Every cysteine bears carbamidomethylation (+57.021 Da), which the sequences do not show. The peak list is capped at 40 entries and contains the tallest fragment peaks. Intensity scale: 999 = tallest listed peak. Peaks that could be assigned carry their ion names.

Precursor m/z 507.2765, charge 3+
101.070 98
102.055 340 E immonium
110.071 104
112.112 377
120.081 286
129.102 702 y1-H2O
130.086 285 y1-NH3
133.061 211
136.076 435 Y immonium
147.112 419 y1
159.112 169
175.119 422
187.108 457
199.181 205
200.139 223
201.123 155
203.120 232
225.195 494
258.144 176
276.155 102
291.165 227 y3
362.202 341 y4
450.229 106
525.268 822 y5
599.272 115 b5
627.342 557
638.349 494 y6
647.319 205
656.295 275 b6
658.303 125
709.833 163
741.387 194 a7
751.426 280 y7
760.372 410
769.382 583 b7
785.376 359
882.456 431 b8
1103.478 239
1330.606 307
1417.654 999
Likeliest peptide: TERPN[Deamidated]GLLIYAGSK (probable)
Chemical formula: C67H110N18O22 | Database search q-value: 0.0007 | Neutral mass: 1518.808 Da

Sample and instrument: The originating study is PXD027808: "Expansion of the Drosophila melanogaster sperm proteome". The sample derives from Drosophila melanogaster. Proteomic analysis of sperm isolated from seminal vesicles of Drosophila melanogaster males to expand the sperm proteome. Sperm came from 7-day-old virgin and mated males, about 300 males pooled per replicate, with two biological replicates per condition planned. Experimental condition: strain: w1118; material: sperm from seminal vesicles; time: 7 days old; medium: cornmeal medium. For digestion, trypsin was used. Recorded on Q Exactive.